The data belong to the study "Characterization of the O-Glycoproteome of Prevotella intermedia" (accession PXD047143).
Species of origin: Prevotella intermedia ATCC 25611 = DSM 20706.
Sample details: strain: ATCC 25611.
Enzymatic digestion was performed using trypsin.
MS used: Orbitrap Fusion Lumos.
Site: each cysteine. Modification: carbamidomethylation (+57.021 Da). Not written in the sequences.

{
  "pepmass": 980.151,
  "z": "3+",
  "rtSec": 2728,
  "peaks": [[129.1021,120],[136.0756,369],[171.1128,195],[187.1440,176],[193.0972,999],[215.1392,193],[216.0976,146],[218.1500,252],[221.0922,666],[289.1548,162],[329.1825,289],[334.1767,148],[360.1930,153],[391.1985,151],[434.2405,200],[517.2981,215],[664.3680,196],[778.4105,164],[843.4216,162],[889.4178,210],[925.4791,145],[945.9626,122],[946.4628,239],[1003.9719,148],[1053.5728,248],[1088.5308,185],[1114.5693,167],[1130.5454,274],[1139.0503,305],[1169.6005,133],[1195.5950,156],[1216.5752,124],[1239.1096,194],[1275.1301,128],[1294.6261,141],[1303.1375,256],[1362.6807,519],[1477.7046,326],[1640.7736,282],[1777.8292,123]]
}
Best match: GYLGASLTGLDLHYN[Deamidated]GHDKFNFGLEAK
Confidence in the match: 0.95
Mods: deamidation on N15
Calculated mass: 2937.4297 Da
Share of listed intensity explained: 85%
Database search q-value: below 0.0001
Observed mass: 2937.431 Da
Residues whose order the peaks leave open: G1-Y2, G9-D11, G16-D18, G23-E25, A26-K27
Ion assignments:
y_2	218.1500
y_5	517.2981
y_6	664.3680
y_7	778.4105
y_8	925.4791
y_9	1053.5728
y_12	1362.6807
y_13	1477.7046
y_14	1640.7736
y_15	1777.8292
y_15^2+	889.4178
y_16^2+	945.9626
y_19^2+	1088.5308
y_20^2+	1139.0503
y_21^2+	1195.5950
y_22^2+	1239.1096
y_24^2+	1303.1375
b_2	221.0922
b_3	334.1767
b_4	391.1985
y_1-H2O	129.1021
y_3-H2O	329.1825
y_20-NH3^2+	1130.5454
y_24-NH3^2+	1294.6261
a_2	193.0972
internal LG	171.1128
internal LT-CO	187.1440
internal LT	215.1392
internal GAS	216.0976
Imm-Y	136.0756
y_16^2+ 13C	946.4628